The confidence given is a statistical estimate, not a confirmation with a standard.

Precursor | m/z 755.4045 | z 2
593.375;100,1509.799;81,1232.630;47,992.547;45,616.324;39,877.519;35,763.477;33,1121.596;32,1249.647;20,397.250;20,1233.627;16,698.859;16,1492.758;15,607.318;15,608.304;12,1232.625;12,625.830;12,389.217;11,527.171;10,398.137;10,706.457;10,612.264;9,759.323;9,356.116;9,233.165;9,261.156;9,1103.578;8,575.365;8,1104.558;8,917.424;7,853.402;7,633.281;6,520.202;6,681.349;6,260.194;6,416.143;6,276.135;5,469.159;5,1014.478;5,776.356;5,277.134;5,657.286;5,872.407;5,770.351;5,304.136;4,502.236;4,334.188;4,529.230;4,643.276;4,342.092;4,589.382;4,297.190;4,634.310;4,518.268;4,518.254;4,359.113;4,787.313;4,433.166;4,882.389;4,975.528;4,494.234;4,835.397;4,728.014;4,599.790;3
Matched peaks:
233.165 a2
260.194 y2
261.156 b2
276.135 internal FQ
334.188 internal PVH
389.217 b3
397.250 y3
518.268 b4
520.202 internal FQED
593.375 y5
616.324 y11-H2O 2+
633.281 b5
698.859 y12 2+
706.457 y6
763.477 y7
787.313 b7-NH3
877.519 y8
917.424 b8
975.528 y9-NH3
992.547 y9
1014.478 b9
1103.578 y10-H2O
1104.558 y10-NH3
1121.596 y10
1232.625 y11-NH3
1233.627 y11-NH3 isotope
1249.647 y11
1509.799 parent
Best match: LFQEDNGLPVHLK
How sure: 50%
Alternative assignments: LFQEDNGIPVHLK (50%)

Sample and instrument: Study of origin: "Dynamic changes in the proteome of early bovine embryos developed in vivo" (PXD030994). The sample material stems from Bos taurus. Embryo pools lysed, reduced, alkylated and Trypsin/LysC digested with PreOmics iST kit; one embryo-equivalent (~300 ng) on Aurora C18 nanoLC column, 120 min gradient, timsTOF Pro DDA-PASEF; spectral counting quantification. Protease for the digest: trypsin. The measurements were made on timsTOF Pro.